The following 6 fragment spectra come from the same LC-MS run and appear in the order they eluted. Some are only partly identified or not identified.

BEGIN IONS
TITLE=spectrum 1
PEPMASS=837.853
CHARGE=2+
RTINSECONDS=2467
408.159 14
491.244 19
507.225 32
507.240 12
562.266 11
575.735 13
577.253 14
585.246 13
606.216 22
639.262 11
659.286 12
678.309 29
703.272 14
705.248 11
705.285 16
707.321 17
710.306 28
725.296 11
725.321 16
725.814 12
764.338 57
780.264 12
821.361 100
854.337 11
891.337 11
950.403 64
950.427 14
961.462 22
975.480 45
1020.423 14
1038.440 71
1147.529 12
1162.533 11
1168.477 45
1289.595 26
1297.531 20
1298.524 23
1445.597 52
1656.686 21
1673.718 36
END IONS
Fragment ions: y4 (491.24), y6 (707.32), y7 (764.34), y8 (821.36), y9 (950.40), y11 (1168.48), y12 (1297.53), b4 (507.23), b6 (725.30), b7 (854.34), y11-H2O 2+ (575.74), int. MFE (408.16), y12 isotope (1298.52)
Suggested sequence: VMFEMSEGGSETQDK (99%)
PTMs: none | Elemental formula: C68H107N17O28S2 | Observed mass: 1673.691 Da

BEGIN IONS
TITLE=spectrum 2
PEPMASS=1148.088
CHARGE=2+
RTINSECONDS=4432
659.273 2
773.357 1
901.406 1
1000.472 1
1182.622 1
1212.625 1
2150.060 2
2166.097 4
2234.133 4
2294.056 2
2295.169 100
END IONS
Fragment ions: y10 (1182.62), b6 (659.27), b8 (901.41), b9 (1000.47), b11 (1212.63), precursor (2295.17)
Suggested sequence: DATHAYLEVIVPEQFAQHVK (90%)
PTMs: none | Elemental formula: C105H159N27O31 | Observed mass: 2294.161 Da

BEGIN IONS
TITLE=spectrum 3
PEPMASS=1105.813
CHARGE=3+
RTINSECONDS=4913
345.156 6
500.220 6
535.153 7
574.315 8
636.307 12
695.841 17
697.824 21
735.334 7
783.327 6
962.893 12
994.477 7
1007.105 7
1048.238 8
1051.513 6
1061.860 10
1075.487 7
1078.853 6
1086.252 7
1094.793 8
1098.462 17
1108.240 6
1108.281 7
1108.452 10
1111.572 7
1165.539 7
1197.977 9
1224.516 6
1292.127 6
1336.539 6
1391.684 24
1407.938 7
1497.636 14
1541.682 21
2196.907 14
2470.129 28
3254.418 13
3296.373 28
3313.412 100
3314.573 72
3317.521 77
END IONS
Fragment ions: y5 (574.32), y9 (1051.51), y10 (1165.54), y20 2+ (1224.52), b6 (636.31), b13 (1497.64), b10-H2O (1108.45)
Suggested sequence: NHDGIVTMEELEEYM[+15.9949]DPMNEYNALNEAK (30%) or NHDGIVTMEELEEYMDPM[+15.9949]NEYNALNEAK (25%)
Too few site-determining ions to place the modification firmly.
Observed mass: 3314.417 Da

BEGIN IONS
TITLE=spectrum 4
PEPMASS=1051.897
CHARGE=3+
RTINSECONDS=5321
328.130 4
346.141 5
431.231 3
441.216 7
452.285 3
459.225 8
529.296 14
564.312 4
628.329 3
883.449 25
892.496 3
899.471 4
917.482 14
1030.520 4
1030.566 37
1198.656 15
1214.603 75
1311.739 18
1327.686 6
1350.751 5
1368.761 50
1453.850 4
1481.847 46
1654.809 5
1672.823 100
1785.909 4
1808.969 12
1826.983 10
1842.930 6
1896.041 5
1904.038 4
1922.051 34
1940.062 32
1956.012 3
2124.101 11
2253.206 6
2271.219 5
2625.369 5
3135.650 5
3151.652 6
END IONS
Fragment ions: y5 (529.30), y8 (883.45), y9 (1030.52), y11 (1214.60), y12 (1327.69), y15 (1672.82), y16 (1785.91), y17 (1842.93), y18 (1956.01), y20 (2124.10), b9 (917.48), b10 (1030.57), b11 2+ (564.31), b12 (1198.66), b13 (1311.74), b14 (1368.76), b15 (1481.85), b18 (1826.98), b19 (1940.06), b22 (2271.22), b25 (2625.37), y15-H2O (1654.81), b9-H2O (899.47), b14-H2O (1350.75), b18-H2O (1808.97), b19-H2O (1922.05), b22-H2O (2253.21), a15 (1453.85), int. PM[+15.9949]T-H2O (328.13), int. PM[+15.9949]T (346.14), int. PALGL (452.29), int. LPM[+15.9949]T (459.23)
Suggested sequence: HPPQGTVTVLPALGLPM[+15.9949]TLPSFPEQPVGEK (90%)
PTMs: oxidation on M17 | Elemental formula: C144H229N35O42S | Observed mass: 3152.669 Da

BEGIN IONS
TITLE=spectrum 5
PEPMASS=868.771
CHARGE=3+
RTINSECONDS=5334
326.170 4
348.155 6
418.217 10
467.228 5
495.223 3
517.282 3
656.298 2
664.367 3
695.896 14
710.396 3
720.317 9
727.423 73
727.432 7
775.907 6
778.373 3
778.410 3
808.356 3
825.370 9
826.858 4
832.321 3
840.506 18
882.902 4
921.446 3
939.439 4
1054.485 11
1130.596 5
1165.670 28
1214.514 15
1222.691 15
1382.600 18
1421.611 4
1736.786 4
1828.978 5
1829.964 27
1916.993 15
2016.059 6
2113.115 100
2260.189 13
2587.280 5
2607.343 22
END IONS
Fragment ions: y3 (418.22), y4 (517.28), y6 (727.42), y7 (840.51), y10 (1165.67), y11 (1222.69), y13 2+ (695.90), y14 2+ (775.91), b9 (1054.49), b10 (1214.51), b12 (1382.60), b13 2+ (720.32), b16 2+ (882.90), b17 2+ (939.44), y6-NH3 (710.40), b7-H2O (808.36), b8-H2O (921.45), b13-H2O (1421.61), int. PDI (326.17)
Suggested sequence: EVHVMETLDC[+57.0215]PAGPDIIPIVGWR (90%)
PTMs: carbamidomethylation on C10 | Elemental formula: C116H182N30O34S2 | Observed mass: 2603.291 Da

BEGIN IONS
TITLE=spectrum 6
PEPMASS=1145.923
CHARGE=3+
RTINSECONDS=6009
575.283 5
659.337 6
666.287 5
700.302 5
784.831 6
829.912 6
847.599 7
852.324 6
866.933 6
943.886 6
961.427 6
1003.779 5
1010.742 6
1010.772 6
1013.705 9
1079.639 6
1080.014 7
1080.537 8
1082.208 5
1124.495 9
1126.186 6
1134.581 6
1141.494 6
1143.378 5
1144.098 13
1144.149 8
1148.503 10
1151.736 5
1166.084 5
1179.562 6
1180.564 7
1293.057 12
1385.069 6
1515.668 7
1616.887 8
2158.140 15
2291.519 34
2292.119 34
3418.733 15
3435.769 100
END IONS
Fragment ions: y20 (2158.14), b10 (1179.56), precursor (3435.77), b10 isotope (1180.56)
Suggested sequence: FASPQLDHWPVPGGYQYTLEATSYALLALVK (60%)
Observed mass: 3434.747 Da

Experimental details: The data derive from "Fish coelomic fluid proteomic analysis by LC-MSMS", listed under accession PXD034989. Proteolytic enzyme: trypsin. Spectra were acquired on timsTOF Pro.